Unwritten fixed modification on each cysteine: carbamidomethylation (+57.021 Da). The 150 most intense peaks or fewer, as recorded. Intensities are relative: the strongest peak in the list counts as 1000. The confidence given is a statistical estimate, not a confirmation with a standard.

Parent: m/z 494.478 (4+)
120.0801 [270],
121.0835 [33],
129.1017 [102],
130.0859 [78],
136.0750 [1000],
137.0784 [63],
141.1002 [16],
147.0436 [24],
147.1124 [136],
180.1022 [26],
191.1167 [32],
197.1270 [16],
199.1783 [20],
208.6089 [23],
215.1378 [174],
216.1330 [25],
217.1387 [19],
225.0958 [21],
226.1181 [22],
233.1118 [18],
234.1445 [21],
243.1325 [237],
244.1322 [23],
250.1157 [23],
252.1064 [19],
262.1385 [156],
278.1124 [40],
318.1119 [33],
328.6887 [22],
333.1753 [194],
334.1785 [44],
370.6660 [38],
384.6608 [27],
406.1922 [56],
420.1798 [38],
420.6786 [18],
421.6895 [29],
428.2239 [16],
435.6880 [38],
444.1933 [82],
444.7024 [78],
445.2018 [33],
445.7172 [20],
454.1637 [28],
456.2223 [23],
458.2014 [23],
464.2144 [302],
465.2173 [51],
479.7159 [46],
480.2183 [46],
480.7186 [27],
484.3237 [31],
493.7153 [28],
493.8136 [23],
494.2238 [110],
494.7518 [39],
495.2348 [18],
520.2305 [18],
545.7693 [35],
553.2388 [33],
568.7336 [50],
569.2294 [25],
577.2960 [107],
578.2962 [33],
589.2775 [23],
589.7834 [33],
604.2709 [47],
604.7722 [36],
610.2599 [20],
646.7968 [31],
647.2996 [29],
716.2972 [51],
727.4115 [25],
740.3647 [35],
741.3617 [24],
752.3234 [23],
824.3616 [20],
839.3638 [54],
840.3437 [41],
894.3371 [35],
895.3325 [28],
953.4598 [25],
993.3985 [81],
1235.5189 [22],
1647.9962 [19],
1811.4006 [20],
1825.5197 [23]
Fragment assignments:
y1 +K 147.1124
y2 +D 262.1385
y3 +A 333.1753
y4 +M 464.2144
y5 +I 577.2960
y6 +Y 740.3647
y8 +NV 953.4598
y9 2+ +H 545.7693
y10 2+ +S 589.2775
y11 2+ +N(+0.98) 646.7968
b2 +LE 243.1325
b3 +Y 406.1922
b4 +N 520.2305
b9 2+ 568.7336
b10 +V 1235.5189
y1-H2O 129.1017
y1-NH3 130.0859
y2-H2O 244.1322
a2 215.1378
SH internal 225.0958
YN-CO internal 250.1157
HN internal 252.1064
YN internal 278.1124
MAD internal 318.1119
N(+0.98)SHN internal 454.1637
Imm-Y 136.0750
Imm-Y M+1 137.0784
y3 M+1 334.1785
y4 M+1 465.2173
y5 M+1 578.2962
y10 2+ M+1 589.7834
y11 2+ M+1 647.2996
y6 M+1 741.3617
Putative peptide: LEYNYN(+0.98)SHNVYIMADK
Assignment confidence: 95%
Mods: deamidation on N6 | Backbone bonds with an ion: 14 of 15 | Source protein: Green fluorescent protein (GFP, P42212) | Protein's organism: Aequorea victoria | Precursor neutral mass: 1973.883 Da

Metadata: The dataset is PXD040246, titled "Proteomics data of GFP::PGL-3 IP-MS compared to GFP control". The specimen is from Caenorhabditis elegans. Sample details: material: embryos; treatment: heat stress (26 °C); extract: GFP-Trap immunoprecipitation. The sample was digested using trypsin. Mass spectrometer: Orbitrap Exploris 480. Fragmentation method: HCD.